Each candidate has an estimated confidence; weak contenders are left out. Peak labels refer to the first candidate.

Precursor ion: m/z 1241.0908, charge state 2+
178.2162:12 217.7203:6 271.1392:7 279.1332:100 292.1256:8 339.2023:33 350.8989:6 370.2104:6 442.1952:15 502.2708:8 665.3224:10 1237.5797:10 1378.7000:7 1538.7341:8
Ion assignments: 271.1392 [b3+]; 279.1332 [y2+]; 292.1256 [int(QY)]; 339.2023 [int(PLQ)]; 370.2104 [b4+]; 442.1952 [y3+]; 665.3224 [int(PLQYY)]; 1237.5797 [b12+]; 1538.7341 [b15+]
Best match: VGNVEYFGLGNSPGFPLQYYPY
Certainty: 90%
Modified residues: none
Chemical formula: C120H161N25O33
Monoisotopic mass: 2480.1689 Da
Source protein: Sodium/potassium-transporting ATPase subunit beta-1 (ATP1B1, P05026)
Precursor neutral mass: 2480.167 Da
Stretches of unproven order: V1-N3, E5-S12, P13-F15, P16-Y19, P21-Y22

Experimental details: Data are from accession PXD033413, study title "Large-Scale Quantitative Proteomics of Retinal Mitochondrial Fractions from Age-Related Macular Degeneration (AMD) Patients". Taxon: Homo sapiens. Conditions of this sample: material: retinal pigment epithelium, organelle-enriched fraction; clinical group: early AMD (Minnesota Grading System stage 2). Peptides were generated by digestion with trypsin. Acquisition was done on Orbitrap Fusion Lumos.